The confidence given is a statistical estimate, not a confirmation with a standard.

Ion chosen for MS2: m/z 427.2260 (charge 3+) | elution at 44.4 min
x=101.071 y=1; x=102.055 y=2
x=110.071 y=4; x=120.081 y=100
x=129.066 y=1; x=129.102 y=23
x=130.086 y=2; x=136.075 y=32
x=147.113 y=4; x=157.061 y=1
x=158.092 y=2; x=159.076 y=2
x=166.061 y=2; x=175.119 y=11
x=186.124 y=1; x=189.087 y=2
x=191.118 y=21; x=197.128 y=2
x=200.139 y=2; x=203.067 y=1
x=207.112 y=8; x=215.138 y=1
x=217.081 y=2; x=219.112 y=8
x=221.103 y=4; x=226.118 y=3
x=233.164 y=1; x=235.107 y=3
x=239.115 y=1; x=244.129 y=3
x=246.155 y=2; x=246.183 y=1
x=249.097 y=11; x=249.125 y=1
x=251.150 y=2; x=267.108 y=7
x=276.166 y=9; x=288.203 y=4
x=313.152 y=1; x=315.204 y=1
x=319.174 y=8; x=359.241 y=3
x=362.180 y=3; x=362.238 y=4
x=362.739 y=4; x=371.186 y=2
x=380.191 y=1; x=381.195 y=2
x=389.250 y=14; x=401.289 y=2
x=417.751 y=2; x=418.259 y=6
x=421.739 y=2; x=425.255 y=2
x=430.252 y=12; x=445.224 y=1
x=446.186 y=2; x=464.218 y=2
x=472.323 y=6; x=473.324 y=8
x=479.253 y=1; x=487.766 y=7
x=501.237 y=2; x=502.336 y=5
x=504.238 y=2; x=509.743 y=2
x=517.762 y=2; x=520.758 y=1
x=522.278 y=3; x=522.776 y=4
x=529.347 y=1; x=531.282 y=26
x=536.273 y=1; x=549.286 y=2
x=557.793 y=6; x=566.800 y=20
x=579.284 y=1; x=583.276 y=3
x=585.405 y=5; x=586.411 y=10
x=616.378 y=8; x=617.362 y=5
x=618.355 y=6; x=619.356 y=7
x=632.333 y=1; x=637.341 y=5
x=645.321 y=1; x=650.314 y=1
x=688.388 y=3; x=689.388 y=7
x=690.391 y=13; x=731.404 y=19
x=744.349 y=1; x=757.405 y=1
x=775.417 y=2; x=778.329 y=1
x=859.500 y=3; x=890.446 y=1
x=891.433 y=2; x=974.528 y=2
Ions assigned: y1 175.119, y2 276.166, y3 389.250, y4 502.336, y5 616.378, y6 731.404, y7 859.500, y7++ 430.252, y8 974.528, y8++ 487.766, y9++ 531.282, y10++ 566.800, b2 219.112, b7 778.329, y1-NH3 158.092, y3-H2O++ 186.124, y7-NH3++ 421.739, y8-NH3++ 479.253, y9-H2O++ 522.278, y10-H2O++ 557.793, a2 191.118, AS internal 159.076, IT-H2O internal 197.128, SD internal 203.067, IT internal 215.138, DK internal 244.129, SDKD internal 446.186, imm F 120.081
Ranking:
1) FASDKDNLITR | 99%
PTMs: none
Formula: C55H90N16O19
Theoretical neutral mass: 1278.6568 Da
Mass error: -0.5 ppm
Explained intensity: 51%
Cleavages seen: 10 of 10
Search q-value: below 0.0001
Measured neutral mass: 1278.656 Da
Order taken from the database: none
Probable co-eluting peptide: EHILLAR, 2+, precursor 426.26. Ions: y2 246.155, b2 267.108, y3 359.241, b3 380.191, y4 472.323, y5 585.405

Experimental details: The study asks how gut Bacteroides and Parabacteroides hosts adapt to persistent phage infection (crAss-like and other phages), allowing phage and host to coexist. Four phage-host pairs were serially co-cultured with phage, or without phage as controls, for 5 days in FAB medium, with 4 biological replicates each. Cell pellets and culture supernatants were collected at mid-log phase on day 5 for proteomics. Protease: trypsin. The peptide ions were fragmented by HCD; the mass spectrometer was Orbitrap Exploris 480.